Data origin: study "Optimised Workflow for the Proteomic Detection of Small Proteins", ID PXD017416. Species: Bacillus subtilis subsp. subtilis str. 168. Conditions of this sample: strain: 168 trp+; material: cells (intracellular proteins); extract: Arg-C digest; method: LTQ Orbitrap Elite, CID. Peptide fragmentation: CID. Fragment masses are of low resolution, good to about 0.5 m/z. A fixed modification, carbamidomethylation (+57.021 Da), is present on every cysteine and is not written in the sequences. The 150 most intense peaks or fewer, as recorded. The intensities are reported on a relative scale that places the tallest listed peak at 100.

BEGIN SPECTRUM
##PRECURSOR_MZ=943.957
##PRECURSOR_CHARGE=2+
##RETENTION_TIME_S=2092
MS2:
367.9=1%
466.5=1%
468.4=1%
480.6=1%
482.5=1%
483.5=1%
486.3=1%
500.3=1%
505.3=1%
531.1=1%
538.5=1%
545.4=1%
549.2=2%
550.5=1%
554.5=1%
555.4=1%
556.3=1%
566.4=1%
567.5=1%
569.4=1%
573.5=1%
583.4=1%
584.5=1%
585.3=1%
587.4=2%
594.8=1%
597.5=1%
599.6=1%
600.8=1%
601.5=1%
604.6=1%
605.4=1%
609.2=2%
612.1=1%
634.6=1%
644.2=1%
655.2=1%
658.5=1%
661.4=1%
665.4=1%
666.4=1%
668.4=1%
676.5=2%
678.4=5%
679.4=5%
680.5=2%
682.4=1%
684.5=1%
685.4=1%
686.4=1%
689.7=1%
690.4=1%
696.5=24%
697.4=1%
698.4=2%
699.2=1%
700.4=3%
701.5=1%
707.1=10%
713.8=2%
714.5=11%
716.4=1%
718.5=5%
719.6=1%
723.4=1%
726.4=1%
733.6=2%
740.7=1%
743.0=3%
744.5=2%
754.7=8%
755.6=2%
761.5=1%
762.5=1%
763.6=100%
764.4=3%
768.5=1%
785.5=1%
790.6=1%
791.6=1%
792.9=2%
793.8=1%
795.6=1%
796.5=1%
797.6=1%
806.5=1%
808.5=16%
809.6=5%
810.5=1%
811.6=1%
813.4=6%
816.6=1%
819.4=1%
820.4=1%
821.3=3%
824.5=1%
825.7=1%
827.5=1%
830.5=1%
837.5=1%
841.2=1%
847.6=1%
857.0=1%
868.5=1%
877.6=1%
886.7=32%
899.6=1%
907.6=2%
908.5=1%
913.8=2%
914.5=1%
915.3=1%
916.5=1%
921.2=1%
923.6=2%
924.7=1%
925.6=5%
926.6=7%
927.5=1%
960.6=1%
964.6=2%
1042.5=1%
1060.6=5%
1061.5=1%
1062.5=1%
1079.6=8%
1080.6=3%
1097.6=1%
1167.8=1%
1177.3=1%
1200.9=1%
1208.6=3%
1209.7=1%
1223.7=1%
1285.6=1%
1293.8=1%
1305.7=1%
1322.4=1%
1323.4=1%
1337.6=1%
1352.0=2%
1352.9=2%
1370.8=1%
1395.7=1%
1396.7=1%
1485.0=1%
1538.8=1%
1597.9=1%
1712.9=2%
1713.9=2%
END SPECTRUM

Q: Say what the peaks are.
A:
679.4  y5
808.5  y6
923.6  y7
1060.6  y8
707.1  y11²⁺
763.6  y12²⁺
821.3  y13²⁺
886.7  y14²⁺
1079.6  b9
1208.6  b10
743.0  b12²⁺
680.5  y5 isotope
924.7  y7 isotope
1080.6  b9 isotope
1209.7  b10 isotope

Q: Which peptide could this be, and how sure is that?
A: DMDIPVRHDEIYVER 99%

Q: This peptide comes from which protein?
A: Stress response protein YsnF (ysnF, P94560), residues 178 to 192.